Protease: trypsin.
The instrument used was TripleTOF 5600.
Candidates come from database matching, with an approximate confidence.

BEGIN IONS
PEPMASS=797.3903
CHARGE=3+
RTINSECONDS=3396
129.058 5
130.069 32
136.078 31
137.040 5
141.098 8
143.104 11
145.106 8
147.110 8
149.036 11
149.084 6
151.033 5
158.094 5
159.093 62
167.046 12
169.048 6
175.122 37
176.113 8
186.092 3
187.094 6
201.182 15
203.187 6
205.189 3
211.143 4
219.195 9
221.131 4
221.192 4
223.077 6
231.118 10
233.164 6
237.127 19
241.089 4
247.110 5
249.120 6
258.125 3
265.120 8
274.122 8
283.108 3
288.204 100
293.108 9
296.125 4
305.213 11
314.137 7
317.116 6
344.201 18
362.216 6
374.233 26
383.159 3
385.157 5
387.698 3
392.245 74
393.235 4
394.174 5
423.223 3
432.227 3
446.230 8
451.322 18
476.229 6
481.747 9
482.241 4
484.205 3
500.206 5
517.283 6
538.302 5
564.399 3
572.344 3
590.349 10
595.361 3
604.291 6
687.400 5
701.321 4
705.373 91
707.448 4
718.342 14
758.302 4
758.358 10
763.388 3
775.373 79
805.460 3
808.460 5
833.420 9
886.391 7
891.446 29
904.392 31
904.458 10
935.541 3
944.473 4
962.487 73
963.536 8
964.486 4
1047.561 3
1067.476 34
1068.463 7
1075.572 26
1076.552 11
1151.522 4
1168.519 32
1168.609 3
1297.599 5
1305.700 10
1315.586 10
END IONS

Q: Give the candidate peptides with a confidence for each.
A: (itraq8)-SPTDWALFTYEGNSNDIR
P(correct): 0.99

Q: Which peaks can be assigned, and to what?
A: {"y1 +R": 175.122, "y2 +I": 288.204, "y4 +ND": 517.283, "y6 +NS": 718.342, "y7 +G": 775.373, "y9 +YE": 1067.476, "y10 +T": 1168.519, "y11 +F": 1315.586, "b1 +(itraq8)-S": 392.245, "b3 +PT": 590.349, "b4 +D": 705.373, "b5 +W": 891.446, "b6 +A": 962.487, "b7 +L": 1075.572, "y1-NH3": 158.094, "y6-NH3": 701.321, "y8-H2O": 886.391, "y11-H2O": 1297.599, "b3-H2O": 572.344, "b6-H2O": 944.473, "b9-H2O": 1305.700, "internal-TY-H2O": 247.110, "internal-WA": 258.125, "internal-TY": 265.120, "internal-PTD-H2O": 296.125, "internal-PTD": 314.137, "imm Y": 136.078, "imm W": 159.093, "whole tag": 305.213}

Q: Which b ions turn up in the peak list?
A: b1, b3, b4, b5, b6 and b7.

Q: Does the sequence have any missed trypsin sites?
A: No, none.

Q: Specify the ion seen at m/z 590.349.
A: Assignment for m/z 590.349: b3, i.e. the first 3 residues (SPT), charge 1+.

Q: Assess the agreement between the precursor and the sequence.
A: Theory gives m/z 797.3904; the error is then -0.1 ppm.